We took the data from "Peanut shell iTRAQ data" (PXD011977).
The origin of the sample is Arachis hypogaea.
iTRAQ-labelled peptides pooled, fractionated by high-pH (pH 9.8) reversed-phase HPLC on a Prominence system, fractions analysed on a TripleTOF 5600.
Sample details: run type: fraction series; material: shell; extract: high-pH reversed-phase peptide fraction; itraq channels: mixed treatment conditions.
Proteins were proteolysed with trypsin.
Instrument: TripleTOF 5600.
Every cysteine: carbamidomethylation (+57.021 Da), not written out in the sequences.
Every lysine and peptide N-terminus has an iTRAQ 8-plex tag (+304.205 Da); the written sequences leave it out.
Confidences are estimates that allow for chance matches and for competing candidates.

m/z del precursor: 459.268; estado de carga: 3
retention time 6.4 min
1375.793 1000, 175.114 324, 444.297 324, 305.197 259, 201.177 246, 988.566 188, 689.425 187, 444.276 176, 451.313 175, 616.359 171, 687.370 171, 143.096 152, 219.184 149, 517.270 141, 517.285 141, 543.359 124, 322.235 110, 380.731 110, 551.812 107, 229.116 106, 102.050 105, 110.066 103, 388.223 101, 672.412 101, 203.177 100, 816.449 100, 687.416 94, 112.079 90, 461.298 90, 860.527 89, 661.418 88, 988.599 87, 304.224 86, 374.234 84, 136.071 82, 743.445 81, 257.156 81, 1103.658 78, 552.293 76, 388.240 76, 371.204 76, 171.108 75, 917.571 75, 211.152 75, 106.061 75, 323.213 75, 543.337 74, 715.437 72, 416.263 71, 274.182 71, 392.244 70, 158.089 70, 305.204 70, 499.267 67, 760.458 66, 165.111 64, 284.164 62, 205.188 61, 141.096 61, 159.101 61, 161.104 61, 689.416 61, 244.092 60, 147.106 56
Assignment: RVEAVENVR (prob. 99%)
Matched intensity: 35%; Measured neutral mass: 1374.782 Da; Residues whose order the peaks leave open: R1-E3, V8-R9
Ion assignments:
- y2, 274.182
- y3, 388.223
- y4, 517.270
- y6, 687.370
- b3, 689.425
- b4, 760.458
- b4^2+, 380.731
- b6, 988.566
- b7^2+, 551.812
- y1-17, 158.089
- y2-17, 257.156
- y3-17, 371.204
- y4-18, 499.267
- b2-17, 543.359
- b4-17, 743.445
- a3, 661.418
- parent, 1375.793